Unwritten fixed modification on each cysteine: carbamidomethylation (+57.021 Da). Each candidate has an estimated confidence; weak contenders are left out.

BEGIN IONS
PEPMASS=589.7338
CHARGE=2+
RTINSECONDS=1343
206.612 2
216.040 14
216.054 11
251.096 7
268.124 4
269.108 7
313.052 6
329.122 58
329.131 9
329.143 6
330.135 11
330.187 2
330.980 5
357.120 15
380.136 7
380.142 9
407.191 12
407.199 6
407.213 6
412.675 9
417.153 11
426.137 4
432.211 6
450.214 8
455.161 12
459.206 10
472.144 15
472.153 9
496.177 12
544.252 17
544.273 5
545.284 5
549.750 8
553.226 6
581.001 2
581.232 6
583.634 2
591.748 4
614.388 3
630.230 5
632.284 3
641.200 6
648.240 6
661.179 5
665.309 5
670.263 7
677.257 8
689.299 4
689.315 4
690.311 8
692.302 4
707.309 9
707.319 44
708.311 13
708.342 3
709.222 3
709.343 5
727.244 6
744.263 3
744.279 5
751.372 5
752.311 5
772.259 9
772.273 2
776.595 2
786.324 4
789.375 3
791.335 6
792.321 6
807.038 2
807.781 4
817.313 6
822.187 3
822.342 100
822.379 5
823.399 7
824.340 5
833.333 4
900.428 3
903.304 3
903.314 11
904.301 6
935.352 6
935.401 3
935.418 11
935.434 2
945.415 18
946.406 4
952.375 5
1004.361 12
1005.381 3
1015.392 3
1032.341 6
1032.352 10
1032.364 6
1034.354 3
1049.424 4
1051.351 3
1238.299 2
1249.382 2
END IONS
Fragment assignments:
- y3, 407.199
- y4, 544.252
- y5, 707.319
- y6, 822.342
- y7, 935.434
- b2, 357.120
- b3, 472.144
- b5, 772.273
- b6, 903.314
- b7, 1032.352
- y5-H2O, 689.315
- y7-H2O++, 459.206
- a1, 216.040
- a2, 329.122
- a5, 744.279
- a7, 1004.361
Best candidate: Y(ph)LDYHMEK
Match confidence: almost certain
Molecular formula: C50H72N11O18PS | Calculated mass: 1177.4515 Da | Mass error: +1.3 ppm | Share of listed intensity explained: 40% | Backbone bonds with an ion: 7 of 7 | Protein match: Arsenite methyltransferase (AS3MT, Q9HBK9) | Location: 114-121 | Taxon: Homo sapiens | Order not shown by the fragments: none

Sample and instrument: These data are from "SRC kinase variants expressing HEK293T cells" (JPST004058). The sample analysed here came from Homo sapiens. HEK293T cells expressing GFP-fused SRC kinase domain variants were compared with GFP-only control cells. Phosphopeptides were enriched and analysed by phosphoproteomics to study the effects of the variants. Conditions of this sample: strain: HEK293T; material: cell lysate; extract: TiO2 phosphopeptide enrichment. Protease used: trypsin.